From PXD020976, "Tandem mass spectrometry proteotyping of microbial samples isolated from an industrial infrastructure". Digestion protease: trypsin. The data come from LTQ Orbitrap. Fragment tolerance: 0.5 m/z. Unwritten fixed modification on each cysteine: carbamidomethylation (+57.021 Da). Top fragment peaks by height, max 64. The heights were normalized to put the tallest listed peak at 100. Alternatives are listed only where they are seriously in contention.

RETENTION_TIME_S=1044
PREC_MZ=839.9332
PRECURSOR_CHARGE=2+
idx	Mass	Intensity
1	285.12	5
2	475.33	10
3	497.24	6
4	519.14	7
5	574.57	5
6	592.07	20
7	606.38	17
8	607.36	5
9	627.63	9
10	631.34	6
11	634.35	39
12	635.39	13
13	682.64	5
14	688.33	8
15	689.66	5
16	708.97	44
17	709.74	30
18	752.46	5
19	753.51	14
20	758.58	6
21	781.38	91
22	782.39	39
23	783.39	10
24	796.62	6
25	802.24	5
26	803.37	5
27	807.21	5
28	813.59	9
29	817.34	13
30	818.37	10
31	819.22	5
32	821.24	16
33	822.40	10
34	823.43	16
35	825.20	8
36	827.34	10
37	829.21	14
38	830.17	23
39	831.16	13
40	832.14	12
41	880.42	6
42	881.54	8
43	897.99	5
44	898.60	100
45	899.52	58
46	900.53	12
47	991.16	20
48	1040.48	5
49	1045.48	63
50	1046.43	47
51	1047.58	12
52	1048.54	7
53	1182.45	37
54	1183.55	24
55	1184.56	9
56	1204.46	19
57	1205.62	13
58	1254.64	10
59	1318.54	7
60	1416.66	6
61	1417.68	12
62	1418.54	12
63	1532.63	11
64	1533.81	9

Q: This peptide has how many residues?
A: Residue count: 14.

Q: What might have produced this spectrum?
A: YVYAHFPINVNVDK (prob. 0.99)

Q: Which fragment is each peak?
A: 898.60 is y8, 781.38 is b6, 1045.48 is y9, 899.52 is y8 isotope, 1046.43 is y9 isotope, 708.97 is y12++, 634.35 is b5, 782.39 is b6 isotope, 1182.45 is y10, 1183.55 is y10 isotope, 592.07 is y10++, 1204.46 is b10, 1205.62 is b10 isotope, 635.39 is b5 isotope, 1418.54 is b12 isotope, 1417.68 is b12, 1532.63 is b13, 475.33 is y4, 1533.81 is b13 isotope, 627.63 is y11++, 688.33 is y6, 1318.54 is b11, 880.42 is y8-H2O, 1416.66 is y12, 497.24 is b4

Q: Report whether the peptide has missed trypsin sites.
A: No, none.

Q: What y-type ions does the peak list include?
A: y4, y6, y8, y9, y10, y11 and y12.

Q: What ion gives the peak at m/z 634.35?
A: Peak at m/z 634.35, assigned b5: the first 5 residues (YVYAH), charge 1+.